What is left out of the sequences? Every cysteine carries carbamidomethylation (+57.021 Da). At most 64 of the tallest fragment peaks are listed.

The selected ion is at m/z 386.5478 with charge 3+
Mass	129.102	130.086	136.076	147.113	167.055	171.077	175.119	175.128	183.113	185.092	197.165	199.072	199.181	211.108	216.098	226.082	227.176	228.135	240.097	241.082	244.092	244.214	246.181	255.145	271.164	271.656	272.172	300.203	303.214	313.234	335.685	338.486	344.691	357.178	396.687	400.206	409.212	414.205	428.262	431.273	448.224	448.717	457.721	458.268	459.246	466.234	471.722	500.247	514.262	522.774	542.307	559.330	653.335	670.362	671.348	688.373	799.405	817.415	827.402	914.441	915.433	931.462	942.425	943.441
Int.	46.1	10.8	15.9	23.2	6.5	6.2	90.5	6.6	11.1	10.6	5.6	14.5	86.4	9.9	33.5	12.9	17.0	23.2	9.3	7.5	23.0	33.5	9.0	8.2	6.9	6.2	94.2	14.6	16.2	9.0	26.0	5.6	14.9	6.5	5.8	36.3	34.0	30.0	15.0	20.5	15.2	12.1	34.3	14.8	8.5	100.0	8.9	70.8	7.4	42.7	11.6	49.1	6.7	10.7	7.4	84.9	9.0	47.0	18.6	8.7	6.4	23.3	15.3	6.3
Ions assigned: y1 +R at 175.119, y2 +K at 303.214, y3 +Q at 431.273, y4 +Q at 559.330, y5 +E at 688.373, y5++ at 344.691, y6 +E at 817.415, y6++ at 409.212, y7 +N at 931.462, y7++ at 466.234, y8++ +L at 522.774, b2 +LL at 227.176, y4-NH3 at 542.307, y4-NH3++ at 271.656, y5-H2O at 670.362, y5-NH3 at 671.348, y5-H2O++ at 335.685, y6-H2O at 799.405, y6-H2O++ at 400.206, y7-NH3 at 914.441, y7-NH3++ at 457.721, y8-NH3++ at 514.262, a2 at 199.181, internal NE-CO at 216.098, internal NE-H2O at 226.082, internal LN at 228.135, internal NE at 244.092, internal LNE at 357.178
Proposed sequence: LLNEEQQKR 99%
Elemental formula: C48H84N16O17
Monoisotopic mass: 1156.6200 Da
Explained intensity: 60%
Backbone bonds with an ion: 8 of 8
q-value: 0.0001
Taxon: Entamoeba histolytica
Measured neutral mass: 1156.622 Da
Order taken from the database: none

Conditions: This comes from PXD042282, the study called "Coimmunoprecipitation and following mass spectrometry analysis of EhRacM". The biological material was derived from Entamoeba histolytica HM-1:IMSS. Experimental condition: strain: HM-1:IMSS; material: trophozoites; genotype: empty vector (pEhEx-HA mock); treatment: DSP crosslinking; medium: BIS medium; extract: anti-HA co-immunoprecipitation eluate. Digestion of the proteins employed trypsin. Acquisition instrument: Orbitrap Fusion Lumos.